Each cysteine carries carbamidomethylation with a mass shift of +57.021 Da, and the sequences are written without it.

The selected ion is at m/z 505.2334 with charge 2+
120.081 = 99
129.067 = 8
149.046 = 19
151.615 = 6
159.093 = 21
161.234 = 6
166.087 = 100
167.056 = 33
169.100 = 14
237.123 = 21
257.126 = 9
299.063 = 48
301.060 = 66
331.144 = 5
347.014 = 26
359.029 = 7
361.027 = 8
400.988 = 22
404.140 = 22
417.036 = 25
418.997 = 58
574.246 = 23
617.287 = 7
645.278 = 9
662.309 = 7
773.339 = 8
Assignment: WCGIGAQAF
Confidence: 99%
Other contenders: n/a
Modifications: only the fixed ones; Chemical formula: C46H64N12O12S; Calculated monoisotopic mass: 1008.4487 Da; Matched intensity: 49%; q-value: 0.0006; Organism: Brucella abortus; Neutral mass: 1008.452 Da; Residues the ladder does not order: W1-G3, I4-G5
Explained peaks:
120.081 = 99 imm F
129.067 = 8 internal GA
149.046 = 19 unassigned
151.615 = 6 unassigned
159.093 = 21 imm W
161.234 = 6 unassigned
166.087 = 100 y1
167.056 = 33 unassigned
169.100 = 14 unassigned
237.123 = 21 y2
257.126 = 9 internal GAQ
299.063 = 48 unassigned
301.060 = 66 unassigned
331.144 = 5 internal CGI
347.014 = 26 unassigned
359.029 = 7 unassigned
361.027 = 8 unassigned
400.988 = 22 unassigned
404.140 = 22 b3
417.036 = 25 unassigned
418.997 = 58 unassigned
574.246 = 23 b5
617.287 = 7 a6
645.278 = 9 b6
662.309 = 7 unassigned
773.339 = 8 b7

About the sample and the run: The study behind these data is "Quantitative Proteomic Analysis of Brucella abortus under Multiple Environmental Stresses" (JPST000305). Origin (species): Brucella abortus. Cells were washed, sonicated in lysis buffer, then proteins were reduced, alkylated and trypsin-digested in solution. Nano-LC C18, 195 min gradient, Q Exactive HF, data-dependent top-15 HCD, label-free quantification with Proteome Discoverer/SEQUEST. The sample: strain: 104-M; material: cells. Protease for the digest: trypsin.